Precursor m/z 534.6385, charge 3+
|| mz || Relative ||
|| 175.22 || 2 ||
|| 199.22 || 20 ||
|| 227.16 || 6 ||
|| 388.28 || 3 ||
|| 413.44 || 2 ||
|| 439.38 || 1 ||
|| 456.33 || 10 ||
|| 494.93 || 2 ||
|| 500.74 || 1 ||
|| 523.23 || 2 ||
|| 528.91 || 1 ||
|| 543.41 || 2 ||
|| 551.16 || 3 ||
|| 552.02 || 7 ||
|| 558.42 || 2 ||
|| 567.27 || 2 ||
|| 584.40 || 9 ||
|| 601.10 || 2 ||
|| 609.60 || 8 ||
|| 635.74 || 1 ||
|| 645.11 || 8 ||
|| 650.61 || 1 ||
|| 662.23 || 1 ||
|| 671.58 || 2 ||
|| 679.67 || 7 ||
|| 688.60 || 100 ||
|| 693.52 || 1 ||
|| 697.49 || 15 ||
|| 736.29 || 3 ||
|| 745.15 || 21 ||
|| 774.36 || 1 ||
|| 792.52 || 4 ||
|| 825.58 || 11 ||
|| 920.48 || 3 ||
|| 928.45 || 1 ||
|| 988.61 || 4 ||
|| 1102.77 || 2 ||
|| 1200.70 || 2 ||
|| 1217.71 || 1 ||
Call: IISADNYKIQPAIR (firm)
Modifications: none
Mass error: -0.0 ppm
Intensity explained: 80%
Bond coverage: 10 of 13
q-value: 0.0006
Protein match: 2',3'-cyclic-nucleotide 3'-phosphodiesterase (CNP, A0A6J0V362)
Organism: Pogona vitticeps
Order taken from the database: P11-R14
Marked peaks: [(199.22, "a2"), (227.16, "b2"), (456.33, "y4"), (552.02, "y9^2+"), (584.40, "y5"), (609.60, "y10^2+"), (645.11, "y11^2+"), (688.60, "y12^2+"), (697.49, "y6"), (745.15, "y13^2+"), (825.58, "y7"), (988.61, "y8"), (1217.71, "y10")]

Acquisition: The sample was prepared from Pogona vitticeps. Protein digestion was performed with trypsin. Mass spectrometer used: Orbitrap Fusion Lumos. Low-resolution MS/MS; allow 0.5 m/z on fragment masses.